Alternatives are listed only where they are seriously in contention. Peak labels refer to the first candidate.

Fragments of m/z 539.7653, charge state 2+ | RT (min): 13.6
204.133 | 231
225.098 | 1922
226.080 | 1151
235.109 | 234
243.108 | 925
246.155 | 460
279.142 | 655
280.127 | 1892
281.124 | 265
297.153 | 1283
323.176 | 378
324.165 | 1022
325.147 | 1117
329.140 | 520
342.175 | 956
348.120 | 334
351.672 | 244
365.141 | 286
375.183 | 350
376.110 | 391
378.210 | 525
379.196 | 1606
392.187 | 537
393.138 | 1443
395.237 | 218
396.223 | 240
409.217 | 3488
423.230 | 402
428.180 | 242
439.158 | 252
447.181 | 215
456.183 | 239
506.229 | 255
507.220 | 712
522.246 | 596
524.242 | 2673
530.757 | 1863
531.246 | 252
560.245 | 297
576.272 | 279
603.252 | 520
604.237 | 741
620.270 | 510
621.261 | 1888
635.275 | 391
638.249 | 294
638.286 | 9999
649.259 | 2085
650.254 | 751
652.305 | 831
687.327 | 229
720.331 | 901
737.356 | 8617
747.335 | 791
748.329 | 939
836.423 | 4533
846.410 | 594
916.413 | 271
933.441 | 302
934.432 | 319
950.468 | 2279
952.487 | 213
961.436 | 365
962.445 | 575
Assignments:
246.155	y2 +AR
409.217	y3 +Y
524.242	y4 +D
638.286	y5 +N
737.356	y6 +V
836.423	y7 +V
950.468	y8 +N
243.108	b2 +QN
342.175	b3 +V
392.187	y3-NH3
506.229	y4-H2O
507.220	y4-NH3
620.270	y5-H2O
621.261	y5-NH3
720.331	y6-NH3
933.441	y8-NH3
225.098	b2-H2O
226.080	b2-NH3
324.165	b3-H2O
325.147	b3-NH3
423.230	b4-H2O
652.305	b6-H2O
530.757	p-H2O^2
531.246	p-NH3^2
235.109	internal YA
393.138	internal NDY
Ranking:
- QNVVNDYAR | 0.99
Modifications: none | Calculated mass: 1077.5203 Da | Mass error: -4.0 ppm | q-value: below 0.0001 | Protein match: Lysosomal alpha-mannosidase (Man2b1, O09159) | Residues: 455-463 | Organism: Mus musculus | Residues the ladder does not order: A8-R9

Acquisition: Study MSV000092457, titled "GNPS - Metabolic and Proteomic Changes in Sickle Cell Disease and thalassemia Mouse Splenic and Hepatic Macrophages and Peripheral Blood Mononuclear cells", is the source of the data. The sample is from Mus musculus. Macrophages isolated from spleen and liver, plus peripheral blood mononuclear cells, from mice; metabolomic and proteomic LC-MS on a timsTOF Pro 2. Recorded for this sample: material: spleen macrophages; health: beta-thalassemia; genotype: Hbbth3/+ (heterozygous beta1/beta2 globin deletion). Digested with trypsin. What were the spectra measured on? timsTOF Pro 2.